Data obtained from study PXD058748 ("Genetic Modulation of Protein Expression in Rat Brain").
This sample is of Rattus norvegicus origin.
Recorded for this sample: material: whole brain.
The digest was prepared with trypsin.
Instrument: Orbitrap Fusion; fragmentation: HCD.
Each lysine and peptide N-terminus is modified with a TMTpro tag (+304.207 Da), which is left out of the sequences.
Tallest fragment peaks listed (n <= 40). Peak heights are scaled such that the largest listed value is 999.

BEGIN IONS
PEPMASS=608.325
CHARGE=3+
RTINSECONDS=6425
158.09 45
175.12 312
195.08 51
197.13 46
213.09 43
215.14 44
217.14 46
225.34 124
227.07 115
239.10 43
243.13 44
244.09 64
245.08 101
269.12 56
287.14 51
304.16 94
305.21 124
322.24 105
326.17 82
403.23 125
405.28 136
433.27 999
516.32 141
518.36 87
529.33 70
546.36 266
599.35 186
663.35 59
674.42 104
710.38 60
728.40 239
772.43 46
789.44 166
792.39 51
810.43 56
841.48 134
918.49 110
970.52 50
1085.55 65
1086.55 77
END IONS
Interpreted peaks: 175.12: y1, 304.16: y2, 403.23: y3, 516.32: y4, 663.35: y5, 792.39: y6, 433.27: b1, 546.36: b2, 674.42: b3, 789.44: b4, 918.49: b5, 158.09: y1-NH3, 287.14: y2-NH3, 599.35: y5-CH4SO, 728.40: y6-CH4SO, 841.48: y7-CH4SO, 970.52: y8-CH4SO, 1085.55: y9-CH4SO, 529.33: b2-NH3, 405.28: a1, 518.36: a2, 215.14: internal-EL-CO, 227.07: internal-DE-H2O, 243.13: internal-EL, 244.09: internal-QD, 245.08: internal-DE, 305.21: cleaved tag, 1086.55: y9-CH4SO isotope
Best candidate: QLQDELEM(+15.99)LVER
Certainty: 99%
Formula: C71[13C]7H132N18[15N]2O27S
Calculated monoisotopic mass: 1821.9467 Da
Explained intensity: 84%
Bond coverage: 11 of 11
Protein: 26S proteasome non-ATPase regulatory subunit 2 (Psmd2, Q4FZT9)
Residues: 51-62
Taxon: Rattus norvegicus
Neutral mass: 1821.953 Da
Order taken from the database: none